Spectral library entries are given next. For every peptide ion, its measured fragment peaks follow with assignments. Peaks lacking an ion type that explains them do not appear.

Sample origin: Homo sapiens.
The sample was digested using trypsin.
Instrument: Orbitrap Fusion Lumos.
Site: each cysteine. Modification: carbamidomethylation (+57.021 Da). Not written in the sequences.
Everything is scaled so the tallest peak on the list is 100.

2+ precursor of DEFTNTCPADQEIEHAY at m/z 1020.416
<peaks>
Mz: 209.104 | I: 5 | id: internal-HA
Mz: 216.096 | I: 11 | id: internal-TN
Mz: 217.081 | I: 17 | id: a2
Mz: 221.129 | I: 7 | id: internal-FT-CO
Mz: 231.112 | I: 6 | id: internal-FT-H2O
Mz: 245.076 | I: 52 | id: b2
Mz: 249.096 | I: 4 | id: internal-EH-H2O
Mz: 249.123 | I: 9 | id: internal-FT
Mz: 267.109 | I: 8 | id: internal-EH
Mz: 299.135 | I: 7 | id: internal-TNT-H2O
Mz: 317.144 | I: 9 | id: internal-TNT
Mz: 363.166 | I: 6 | id: internal-FTN
Mz: 390.178 | I: 22 | id: y3
Mz: 392.145 | I: 13 | id: b3
Mz: 475.180 | I: 12 | id: b4-H2O
Mz: 493.193 | I: 11 | id: b4
Mz: 519.220 | I: 11 | id: y4
Mz: 541.225 | I: 11 | id: internal-PADQE
Mz: 632.304 | I: 10 | id: y5
Mz: 654.312 | I: 10 | id: internal-PADQEI
Mz: 690.280 | I: 9 | id: b6-H2O
Mz: 708.284 | I: 13 | id: b6
Mz: 761.342 | I: 5 | id: y6
Mz: 872.377 | I: 13 | id: y7-NH3
Mz: 1004.434 | I: 11 | id: y8
Mz: 1172.520 | I: 100 | id: y10
Mz: 1315.515 | I: 7 | id: y11-NH3
Mz: 1332.554 | I: 23 | id: y11
Mz: 1433.589 | I: 12 | id: y12
Mz: 1434.596 | I: 15 | id: y12 M+1
Mz: 1530.619 | I: 7 | id: y13-NH3
Mz: 1547.650 | I: 13 | id: y13
</peaks>
Confidence in the match: confident, 99%

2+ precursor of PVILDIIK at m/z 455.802
<peaks>
Mz: 129.102 | I: 9 | id: y1-H2O
Mz: 130.086 | I: 10 | id: y1-NH3
Mz: 147.112 | I: 23 | id: y1
Mz: 169.133 | I: 100 | id: a2
Mz: 197.128 | I: 51 | id: b2
Mz: 199.180 | I: 15 | id: internal-IL-CO
Mz: 213.159 | I: 7 | id: internal-VI
Mz: 227.175 | I: 11 | id: internal-IL
Mz: 260.195 | I: 18 | id: y2
Mz: 310.213 | I: 14 | id: b3
Mz: 342.202 | I: 56 | id: internal-ILD
Mz: 373.285 | I: 11 | id: y3
Mz: 441.272 | I: 7 | id: internal-VILD
Mz: 488.306 | I: 13 | id: y4
Mz: 538.324 | I: 20 | id: b5
Mz: 601.394 | I: 14 | id: y5
Mz: 714.475 | I: 68 | id: y6
Mz: 813.546 | I: 29 | id: y7
</peaks>
Confidence in the match: confident, 99%